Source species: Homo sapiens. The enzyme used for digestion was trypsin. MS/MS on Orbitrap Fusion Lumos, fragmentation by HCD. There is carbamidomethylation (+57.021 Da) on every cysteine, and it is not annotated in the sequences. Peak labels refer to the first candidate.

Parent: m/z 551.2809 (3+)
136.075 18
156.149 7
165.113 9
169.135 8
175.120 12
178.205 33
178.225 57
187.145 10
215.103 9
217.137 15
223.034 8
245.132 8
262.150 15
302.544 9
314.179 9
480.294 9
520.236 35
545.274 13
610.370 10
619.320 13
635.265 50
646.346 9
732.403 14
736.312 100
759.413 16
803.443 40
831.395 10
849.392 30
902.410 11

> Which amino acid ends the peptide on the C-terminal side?
Arginine (R)

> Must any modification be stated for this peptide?
Yes - a diglycine remnant of ubiquitin on K3.

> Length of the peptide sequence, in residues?
Number of residues: 14.

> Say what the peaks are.
175.120 -> y1+, 262.150 -> y2+, 520.236 -> y4+, 635.265 -> y5+, 736.312 -> y6+, 849.392 -> y7+, 732.403 -> b6+, 803.443 -> b7+, 831.395 -> y7-H2O+, 902.410 -> y8-H2O+, 480.294 -> b4-H2O+, 545.274 -> p-H2O+++, 136.075 -> imm. Y

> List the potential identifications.
IAK[GG]AYAALTDEESR
Posterior probability: 0.99
Next best: none close

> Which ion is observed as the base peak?
The identity of the m/z 736.312 peak is y6+: the last 6 residues (TDEESR), charge 1+.